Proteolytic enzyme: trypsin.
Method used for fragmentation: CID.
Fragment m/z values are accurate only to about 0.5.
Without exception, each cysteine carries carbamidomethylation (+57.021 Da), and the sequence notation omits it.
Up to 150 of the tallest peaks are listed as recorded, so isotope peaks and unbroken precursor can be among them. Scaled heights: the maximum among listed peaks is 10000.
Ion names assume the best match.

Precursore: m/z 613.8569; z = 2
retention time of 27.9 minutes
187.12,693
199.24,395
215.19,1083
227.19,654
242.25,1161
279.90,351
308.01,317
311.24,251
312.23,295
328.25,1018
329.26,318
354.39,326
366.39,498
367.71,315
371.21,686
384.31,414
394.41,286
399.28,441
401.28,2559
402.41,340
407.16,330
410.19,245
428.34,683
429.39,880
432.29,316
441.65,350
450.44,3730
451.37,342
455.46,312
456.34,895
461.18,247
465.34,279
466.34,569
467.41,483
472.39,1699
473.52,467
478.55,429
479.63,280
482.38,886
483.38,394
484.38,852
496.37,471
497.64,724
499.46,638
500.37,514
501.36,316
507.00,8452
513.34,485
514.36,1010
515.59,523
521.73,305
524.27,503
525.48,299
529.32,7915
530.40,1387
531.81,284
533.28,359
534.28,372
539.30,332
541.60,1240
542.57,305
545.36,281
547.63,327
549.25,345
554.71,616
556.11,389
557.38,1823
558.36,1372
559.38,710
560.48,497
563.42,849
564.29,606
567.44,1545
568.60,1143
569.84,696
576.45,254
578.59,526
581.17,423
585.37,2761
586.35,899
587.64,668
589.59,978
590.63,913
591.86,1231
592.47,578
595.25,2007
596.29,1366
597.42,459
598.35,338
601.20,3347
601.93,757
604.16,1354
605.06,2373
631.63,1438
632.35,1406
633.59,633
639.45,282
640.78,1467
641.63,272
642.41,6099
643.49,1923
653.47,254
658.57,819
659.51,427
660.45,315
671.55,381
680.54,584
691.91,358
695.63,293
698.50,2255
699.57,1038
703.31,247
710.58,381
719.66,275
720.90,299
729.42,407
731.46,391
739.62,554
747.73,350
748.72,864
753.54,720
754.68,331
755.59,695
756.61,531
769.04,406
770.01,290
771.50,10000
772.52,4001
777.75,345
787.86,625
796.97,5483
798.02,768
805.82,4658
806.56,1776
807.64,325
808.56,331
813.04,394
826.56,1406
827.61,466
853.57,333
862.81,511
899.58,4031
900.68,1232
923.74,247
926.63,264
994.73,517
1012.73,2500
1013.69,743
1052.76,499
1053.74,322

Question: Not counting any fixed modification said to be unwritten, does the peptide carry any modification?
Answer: No, none.

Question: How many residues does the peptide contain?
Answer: Residues: 11.

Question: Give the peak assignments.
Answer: 401.28 y3, 472.39 y4, 529.32 y5, 642.41 y6, 771.50 y7, 899.58 y8, 450.44 y8(2+), 1012.73 y9, 507.00 y9(2+), 563.42 y10(2+), 215.19 b2, 328.25 b3, 456.34 b4, 585.37 b5, 698.50 b6, 755.59 b7, 826.56 b8, 567.44 b5-H2O, 808.56 b8-H2O, 428.34 a4, 557.38 a5, 605.06 p-H2O(2+), 402.41 y3 isotope, 473.52 y4 isotope, 530.40 y5 isotope, 586.35 b5 isotope, 643.49 y6 isotope, 699.57 b6 isotope, 772.52 y7 isotope, 827.61 b8 isotope, 900.68 y8 isotope, 1013.69 y9 isotope

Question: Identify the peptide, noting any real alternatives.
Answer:
1. TLLKELGAPER (prob. 99%)

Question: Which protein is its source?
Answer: NH(3)-dependent NAD(+) synthetase (nadE, P08164), residues 192 to 202.

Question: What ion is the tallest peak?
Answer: At m/z 771.50: y7, corresponding to the last 7 residues (ELGAPER), charge 1+.

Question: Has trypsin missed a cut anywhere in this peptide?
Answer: 1; cleavage was missed after K4.

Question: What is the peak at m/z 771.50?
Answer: The ion y7 gives the peak at m/z 771.50; it corresponds to the last 7 residues (ELGAPER), charge 1+.